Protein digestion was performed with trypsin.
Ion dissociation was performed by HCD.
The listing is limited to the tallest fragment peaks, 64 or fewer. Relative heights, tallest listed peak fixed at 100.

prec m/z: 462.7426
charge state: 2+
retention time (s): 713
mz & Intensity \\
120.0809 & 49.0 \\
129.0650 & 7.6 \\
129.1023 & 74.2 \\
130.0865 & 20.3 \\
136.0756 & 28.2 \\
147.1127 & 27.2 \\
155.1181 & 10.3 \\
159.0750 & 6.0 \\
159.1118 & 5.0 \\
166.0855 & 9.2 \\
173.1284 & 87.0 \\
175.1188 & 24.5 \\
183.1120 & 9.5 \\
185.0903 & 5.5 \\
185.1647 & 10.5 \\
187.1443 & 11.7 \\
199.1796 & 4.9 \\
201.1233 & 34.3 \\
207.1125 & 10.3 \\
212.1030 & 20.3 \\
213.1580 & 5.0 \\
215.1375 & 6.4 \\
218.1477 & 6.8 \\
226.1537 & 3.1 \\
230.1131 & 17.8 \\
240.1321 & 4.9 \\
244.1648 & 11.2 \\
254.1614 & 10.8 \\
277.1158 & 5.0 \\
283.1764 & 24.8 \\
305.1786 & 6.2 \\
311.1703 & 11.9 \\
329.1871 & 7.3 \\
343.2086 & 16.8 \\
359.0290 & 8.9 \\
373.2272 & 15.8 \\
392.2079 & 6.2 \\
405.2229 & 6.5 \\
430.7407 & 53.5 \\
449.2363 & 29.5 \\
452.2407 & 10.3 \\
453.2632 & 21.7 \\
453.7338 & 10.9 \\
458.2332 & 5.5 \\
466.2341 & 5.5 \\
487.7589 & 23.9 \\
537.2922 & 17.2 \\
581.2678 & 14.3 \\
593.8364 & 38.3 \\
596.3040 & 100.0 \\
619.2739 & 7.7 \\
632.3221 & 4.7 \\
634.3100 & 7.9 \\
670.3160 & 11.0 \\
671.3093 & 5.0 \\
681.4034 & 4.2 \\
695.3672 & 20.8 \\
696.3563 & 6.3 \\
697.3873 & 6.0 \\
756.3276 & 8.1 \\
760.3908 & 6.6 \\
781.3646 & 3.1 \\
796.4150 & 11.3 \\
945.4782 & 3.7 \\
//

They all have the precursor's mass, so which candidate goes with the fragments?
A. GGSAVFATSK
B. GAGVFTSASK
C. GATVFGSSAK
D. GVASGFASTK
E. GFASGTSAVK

The answer is C. Matched b and y ions per candidate: 1 for A, 5 for B, 11 for C, 1 for D and 1 for E.

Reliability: 0.99
Assigned peaks: imm. F 120.08 | b2+ 129.07 | y1-H2O+ 129.10 | y1-NH3+ 130.09 | y1+ 147.11 | y2-NH3+ 201.12 | b3-H2O+ 212.10 | y2+ 218.15 | b3+ 230.11 | y3+ 305.18 | b4-H2O+ 311.17 | b4+ 329.19 | y4+ 392.21 | y5+ 449.24 | precursor-H2O++ 453.73 | b5-H2O+ 458.23 | y6+ 596.30 | y7+ 695.37 | y8+ 796.42